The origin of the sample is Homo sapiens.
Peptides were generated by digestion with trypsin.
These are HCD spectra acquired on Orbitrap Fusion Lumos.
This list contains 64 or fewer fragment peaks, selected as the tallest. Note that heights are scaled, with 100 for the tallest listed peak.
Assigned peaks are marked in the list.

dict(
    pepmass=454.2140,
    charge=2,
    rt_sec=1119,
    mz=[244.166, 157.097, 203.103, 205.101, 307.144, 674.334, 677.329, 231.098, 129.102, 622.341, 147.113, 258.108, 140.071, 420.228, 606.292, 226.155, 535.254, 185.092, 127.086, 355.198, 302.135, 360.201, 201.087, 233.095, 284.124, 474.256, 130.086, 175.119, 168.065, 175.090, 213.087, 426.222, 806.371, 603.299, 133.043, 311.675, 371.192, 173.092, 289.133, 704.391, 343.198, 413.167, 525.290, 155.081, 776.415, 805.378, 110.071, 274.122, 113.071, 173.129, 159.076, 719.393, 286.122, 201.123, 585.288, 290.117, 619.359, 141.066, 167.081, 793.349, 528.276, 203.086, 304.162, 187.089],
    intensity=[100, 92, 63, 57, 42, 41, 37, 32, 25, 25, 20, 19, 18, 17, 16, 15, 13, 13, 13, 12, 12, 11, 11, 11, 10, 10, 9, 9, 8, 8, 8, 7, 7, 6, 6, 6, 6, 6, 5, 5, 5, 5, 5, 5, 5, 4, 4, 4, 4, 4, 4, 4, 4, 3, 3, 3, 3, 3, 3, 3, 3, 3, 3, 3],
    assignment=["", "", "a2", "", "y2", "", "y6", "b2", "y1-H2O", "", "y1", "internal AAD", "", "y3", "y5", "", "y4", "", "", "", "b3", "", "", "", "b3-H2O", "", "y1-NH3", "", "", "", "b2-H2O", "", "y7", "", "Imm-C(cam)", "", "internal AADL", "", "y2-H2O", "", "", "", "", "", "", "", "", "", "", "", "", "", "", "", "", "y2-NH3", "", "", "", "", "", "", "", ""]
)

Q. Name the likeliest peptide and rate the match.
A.
#1 TEAADLC[Carbamidomethyl]K - almost certain, 99%

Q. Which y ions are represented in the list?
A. y1, y2, y3, y4, y5, y6 and y7.

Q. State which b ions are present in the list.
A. b2 and b3.

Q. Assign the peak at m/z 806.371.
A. m/z 806.371 is due to y7, that is, the last 7 residues (EAADLCK), charge 1+.

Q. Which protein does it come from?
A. CD44 antigen (CD44, P16070), residues 47 to 54.